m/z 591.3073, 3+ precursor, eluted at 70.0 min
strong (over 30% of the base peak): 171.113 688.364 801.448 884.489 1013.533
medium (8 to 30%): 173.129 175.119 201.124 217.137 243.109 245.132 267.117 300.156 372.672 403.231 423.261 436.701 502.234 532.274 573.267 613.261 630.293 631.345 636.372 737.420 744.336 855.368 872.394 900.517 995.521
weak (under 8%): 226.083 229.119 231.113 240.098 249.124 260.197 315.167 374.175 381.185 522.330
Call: MLEQQNQVLGVEVER
Estimated confidence: 99%
Molecular formula: C74H126N22O26S
Calculated mass: 1770.8934 Da
Bond coverage: 12 of 14
Protein's organism: Danio rerio
Ions assigned:
m/z 171.113: int. LG
m/z 175.119: y(1)
m/z 201.124: int. VE-28
m/z 217.137: a(2)
m/z 229.119: int. VE
m/z 243.109: int. QN
m/z 245.132: b(2)
m/z 374.175: b(3)
m/z 403.231: y(3)
m/z 502.234: b(4)
m/z 532.274: y(4)
m/z 613.261: b(5)-17
m/z 630.293: b(5)
m/z 631.345: y(5)
m/z 688.364: y(6)
m/z 744.336: b(6)
m/z 801.448: y(7)
m/z 855.368: b(7)-17
m/z 872.394: b(7)
m/z 900.517: y(8)

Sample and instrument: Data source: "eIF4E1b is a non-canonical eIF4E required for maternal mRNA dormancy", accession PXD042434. The analysed material came from Danio rerio. Proteins were digested with trypsin. MS/MS fragmentation: HCD.